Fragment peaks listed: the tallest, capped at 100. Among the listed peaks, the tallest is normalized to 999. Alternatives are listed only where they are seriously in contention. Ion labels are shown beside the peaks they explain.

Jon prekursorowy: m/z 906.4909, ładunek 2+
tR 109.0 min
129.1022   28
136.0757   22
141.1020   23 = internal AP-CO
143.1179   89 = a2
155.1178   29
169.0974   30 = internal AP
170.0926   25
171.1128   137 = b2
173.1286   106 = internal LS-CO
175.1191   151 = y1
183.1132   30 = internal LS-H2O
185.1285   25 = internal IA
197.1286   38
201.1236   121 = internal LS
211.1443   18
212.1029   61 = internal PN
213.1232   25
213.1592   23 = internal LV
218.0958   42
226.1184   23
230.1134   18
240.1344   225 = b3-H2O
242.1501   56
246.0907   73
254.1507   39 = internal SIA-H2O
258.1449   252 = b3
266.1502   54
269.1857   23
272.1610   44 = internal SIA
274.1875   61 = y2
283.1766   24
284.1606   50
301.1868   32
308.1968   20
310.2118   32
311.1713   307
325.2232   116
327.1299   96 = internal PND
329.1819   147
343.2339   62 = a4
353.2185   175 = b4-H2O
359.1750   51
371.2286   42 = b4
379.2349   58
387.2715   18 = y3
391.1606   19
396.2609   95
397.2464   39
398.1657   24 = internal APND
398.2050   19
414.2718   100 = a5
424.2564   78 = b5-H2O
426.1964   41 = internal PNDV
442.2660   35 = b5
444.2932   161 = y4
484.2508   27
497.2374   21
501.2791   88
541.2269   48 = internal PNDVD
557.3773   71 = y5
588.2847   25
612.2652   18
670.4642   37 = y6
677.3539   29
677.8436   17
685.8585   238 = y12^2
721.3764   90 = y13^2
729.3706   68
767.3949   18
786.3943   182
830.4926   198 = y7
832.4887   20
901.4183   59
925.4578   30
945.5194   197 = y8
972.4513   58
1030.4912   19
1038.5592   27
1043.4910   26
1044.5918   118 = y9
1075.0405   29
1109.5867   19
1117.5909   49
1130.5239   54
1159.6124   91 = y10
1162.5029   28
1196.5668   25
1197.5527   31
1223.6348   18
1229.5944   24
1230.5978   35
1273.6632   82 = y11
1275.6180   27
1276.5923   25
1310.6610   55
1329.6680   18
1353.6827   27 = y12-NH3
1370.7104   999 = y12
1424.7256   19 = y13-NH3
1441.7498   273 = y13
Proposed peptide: GLSIAPNDVDC[+57.0215]LLGLVR
Confidence: 99%
Molecular formula: C78H134N22O25S
Bond coverage: 15 of 16
Protein: Tetratricopeptide repeat protein (MXAN_6747, Q1CXK9)
Protein positions: 28-44
Protein's organism: Myxococcus xanthus
Observed mass: 1810.967 Da
Order not fixed by the main ion series: G1-L2

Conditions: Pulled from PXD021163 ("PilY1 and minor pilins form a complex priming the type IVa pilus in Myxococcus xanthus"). Sample from Myxococcus xanthus DK 1622. Sample conditions: strain: DK1622 derivative. The digest was prepared with trypsin. What were the spectra measured on? Q Exactive.